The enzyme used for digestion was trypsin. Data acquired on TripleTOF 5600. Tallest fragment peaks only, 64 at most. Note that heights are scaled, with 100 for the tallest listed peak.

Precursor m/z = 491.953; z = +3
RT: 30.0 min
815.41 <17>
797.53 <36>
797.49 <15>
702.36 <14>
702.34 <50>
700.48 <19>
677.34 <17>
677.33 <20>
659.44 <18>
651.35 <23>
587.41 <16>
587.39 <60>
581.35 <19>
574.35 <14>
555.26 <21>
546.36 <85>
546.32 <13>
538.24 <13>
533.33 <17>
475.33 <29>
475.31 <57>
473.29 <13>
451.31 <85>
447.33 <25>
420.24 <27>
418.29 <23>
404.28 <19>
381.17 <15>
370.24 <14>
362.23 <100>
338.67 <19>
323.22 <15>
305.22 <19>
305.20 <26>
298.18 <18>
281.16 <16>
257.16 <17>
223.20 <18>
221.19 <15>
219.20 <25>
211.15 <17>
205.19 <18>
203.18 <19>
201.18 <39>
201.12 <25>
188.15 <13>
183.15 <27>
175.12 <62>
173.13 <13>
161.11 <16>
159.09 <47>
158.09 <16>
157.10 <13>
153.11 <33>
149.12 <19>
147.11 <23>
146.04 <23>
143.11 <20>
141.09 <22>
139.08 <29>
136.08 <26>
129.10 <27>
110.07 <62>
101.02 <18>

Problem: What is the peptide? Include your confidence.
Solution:
1. (itraq8)-GIALIFNHER (99%)

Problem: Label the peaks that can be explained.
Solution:
110.07,H immonium
158.09,y1-NH3
175.12,y1
362.23,b1
447.33,a2
475.31,b2
538.24,y4-NH3
546.36,b3
555.26,y4
659.44,b4
702.34,y5
815.41,y6